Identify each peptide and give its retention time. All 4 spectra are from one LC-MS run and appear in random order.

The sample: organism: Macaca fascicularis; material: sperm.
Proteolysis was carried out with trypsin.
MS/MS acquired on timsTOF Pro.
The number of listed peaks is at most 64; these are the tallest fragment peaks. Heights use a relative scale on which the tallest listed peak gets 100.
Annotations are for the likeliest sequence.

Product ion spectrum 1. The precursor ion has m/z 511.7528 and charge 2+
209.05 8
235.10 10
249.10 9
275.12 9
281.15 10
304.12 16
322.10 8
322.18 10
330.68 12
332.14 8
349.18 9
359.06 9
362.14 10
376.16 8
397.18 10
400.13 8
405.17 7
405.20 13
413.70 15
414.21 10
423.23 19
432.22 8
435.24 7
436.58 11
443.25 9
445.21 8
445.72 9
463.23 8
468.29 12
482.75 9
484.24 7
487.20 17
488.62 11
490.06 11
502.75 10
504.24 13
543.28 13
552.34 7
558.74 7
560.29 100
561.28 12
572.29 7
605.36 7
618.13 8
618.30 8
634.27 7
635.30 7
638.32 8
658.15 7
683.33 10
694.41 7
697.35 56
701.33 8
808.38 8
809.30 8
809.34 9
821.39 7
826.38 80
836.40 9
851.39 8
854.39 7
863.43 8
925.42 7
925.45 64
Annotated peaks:
* 322.18 = y2 +FR
* 423.23 = y3 +T
* 560.29 = y4 +H
* 697.35 = y5 +H
* 349.18 = y5++
* 826.38 = y6 +E
* 413.70 = y6++
* 925.45 = y7 +V
* 463.23 = b4
* 701.33 = b6 +HT
* 808.38 = y6-H2O
* 445.21 = b4-H2O
* 683.33 = b6-H2O
* 502.75 = prec-H2O++
* 275.12 = int(HH)
* 376.16 = int(HHT)
Top hit: PVEHHTFR 99%
Recorded at 25.5 min

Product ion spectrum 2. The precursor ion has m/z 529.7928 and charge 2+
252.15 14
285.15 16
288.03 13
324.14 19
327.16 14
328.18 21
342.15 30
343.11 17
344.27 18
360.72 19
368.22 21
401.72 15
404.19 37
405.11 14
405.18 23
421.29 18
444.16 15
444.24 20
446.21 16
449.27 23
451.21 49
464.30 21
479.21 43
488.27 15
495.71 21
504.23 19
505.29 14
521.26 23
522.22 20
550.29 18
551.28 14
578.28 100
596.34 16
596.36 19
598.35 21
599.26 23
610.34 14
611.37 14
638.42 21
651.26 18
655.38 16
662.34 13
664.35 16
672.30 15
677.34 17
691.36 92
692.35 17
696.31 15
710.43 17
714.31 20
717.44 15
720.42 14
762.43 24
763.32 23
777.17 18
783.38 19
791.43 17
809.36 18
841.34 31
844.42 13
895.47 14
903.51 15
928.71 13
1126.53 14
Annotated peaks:
* 368.22 = y3 +VIH
* 717.44 = y6 +HVI
* 342.15 = b3 +GHF
* 479.21 = b4 +H
* 578.28 = b5 +V
* 691.36 = b6 +I
* 903.51 = b8 +VI
* 324.14 = b3-H2O
* 451.21 = a4
* 550.29 = a5
Top hit: GHFHVIVIH 95%
Recorded at 13.6 min

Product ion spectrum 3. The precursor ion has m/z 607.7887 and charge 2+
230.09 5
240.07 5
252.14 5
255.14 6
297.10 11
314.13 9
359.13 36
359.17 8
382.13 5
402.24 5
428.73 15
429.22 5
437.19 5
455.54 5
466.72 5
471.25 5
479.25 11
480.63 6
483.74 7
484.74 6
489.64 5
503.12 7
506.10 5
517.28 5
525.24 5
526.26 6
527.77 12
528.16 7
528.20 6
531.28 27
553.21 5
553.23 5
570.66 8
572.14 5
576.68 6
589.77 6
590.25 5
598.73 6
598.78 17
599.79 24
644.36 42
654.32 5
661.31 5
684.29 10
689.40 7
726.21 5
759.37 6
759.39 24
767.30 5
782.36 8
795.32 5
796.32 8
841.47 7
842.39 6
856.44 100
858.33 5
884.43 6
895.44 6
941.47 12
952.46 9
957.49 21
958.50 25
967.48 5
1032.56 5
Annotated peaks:
* 402.24 = y3 +NIR
* 531.28 = y4 +E
* 644.36 = y5 +L
* 759.39 = y6 +D
* 856.44 = y7 +P
* 428.73 = y7++
* 957.49 = y8 +T
* 479.25 = y8++
* 527.77 = y9++ +P
* 359.13 = b3 +C[+57.0215]PT
* 684.29 = b6 +PDL
* 240.07 = b2-H2O
* 795.32 = b7-H2O
* 598.78 = prec-H2O++
* 958.50 = y8 13C
Top hit: C[+57.0215]PTPDLENIR 99%
Recorded at 29.6 min

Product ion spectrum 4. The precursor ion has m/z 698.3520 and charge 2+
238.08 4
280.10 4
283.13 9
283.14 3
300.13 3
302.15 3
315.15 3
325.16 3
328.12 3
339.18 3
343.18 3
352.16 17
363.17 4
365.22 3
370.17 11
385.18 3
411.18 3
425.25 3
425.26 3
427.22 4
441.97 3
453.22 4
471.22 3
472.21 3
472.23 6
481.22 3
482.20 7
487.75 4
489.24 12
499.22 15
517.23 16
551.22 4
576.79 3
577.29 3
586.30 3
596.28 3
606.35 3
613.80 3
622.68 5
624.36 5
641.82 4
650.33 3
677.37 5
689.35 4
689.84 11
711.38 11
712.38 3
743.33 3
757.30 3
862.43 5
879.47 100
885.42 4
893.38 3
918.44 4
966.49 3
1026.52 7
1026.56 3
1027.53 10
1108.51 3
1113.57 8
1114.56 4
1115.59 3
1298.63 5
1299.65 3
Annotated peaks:
* 425.26 = y3 +HLR
* 624.36 = y5 +QA
* 711.38 = y6 +S
* 879.47 = y8 +PA
* 1026.56 = y9 +F
* 1113.57 = y10 +S
* 1298.63 = y12 +GQ
* 283.14 = b3 +PGQ
* 370.17 = b4 +S
* 517.23 = b5 +F
* 1108.51 = b11
* 862.43 = y8-NH3
* 352.16 = b4-H2O
* 499.22 = b5-H2O
* 596.28 = b6-H2O
* 689.35 = prec-H2O++
* 689.84 = prec-NH3++
Top hit: PGQSFPASQAHLR 99%
Recorded at 42.6 min